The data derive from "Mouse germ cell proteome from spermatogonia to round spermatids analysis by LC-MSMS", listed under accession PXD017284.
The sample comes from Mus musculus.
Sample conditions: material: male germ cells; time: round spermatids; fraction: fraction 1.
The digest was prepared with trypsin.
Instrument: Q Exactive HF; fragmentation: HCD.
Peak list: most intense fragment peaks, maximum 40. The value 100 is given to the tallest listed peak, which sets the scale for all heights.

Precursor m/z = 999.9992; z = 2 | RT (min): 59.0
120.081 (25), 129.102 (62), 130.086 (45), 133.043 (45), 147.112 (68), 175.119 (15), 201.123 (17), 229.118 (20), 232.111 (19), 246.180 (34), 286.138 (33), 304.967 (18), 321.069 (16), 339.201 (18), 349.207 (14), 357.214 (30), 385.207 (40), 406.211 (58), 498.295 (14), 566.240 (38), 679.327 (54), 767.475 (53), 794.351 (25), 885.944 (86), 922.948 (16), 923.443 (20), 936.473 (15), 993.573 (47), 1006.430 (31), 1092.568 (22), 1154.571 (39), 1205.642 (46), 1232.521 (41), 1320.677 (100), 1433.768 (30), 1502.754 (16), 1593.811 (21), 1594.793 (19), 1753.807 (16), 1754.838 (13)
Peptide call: LDGVILRPEPDDLC[Carbamidomethyl]C[Carbamidomethyl]VK [secure]
Formula: C85H143N23O28S2
Mass error: -3.8 ppm
Matched intensity: 78%
Bonds covered: 12 of 16
Measured neutral mass: 1997.984 Da
Order not shown by the fragments: L1-D2, L6-R7, P8-E9, P10-D11
Explained peaks: 1320.677 b12, 885.944 y15++, 147.112 y1, 129.102 y1-H2O, 406.211 y3, 679.327 y5, 767.475 b7, 993.573 b9, 1205.642 b11, 130.086 y1-NH3, 133.043 imm C(cam), 1232.521 y10, 385.207 b4, 566.240 y4, 246.180 y2, 286.138 b3, 1006.430 y8, 1433.768 b13, 357.214 a4, 794.351 y6, 229.118 b2, 201.123 a2, 1753.807 b15, 321.069 internal C[Carbamidomethyl]C[Carbamidomethyl], 498.295 b5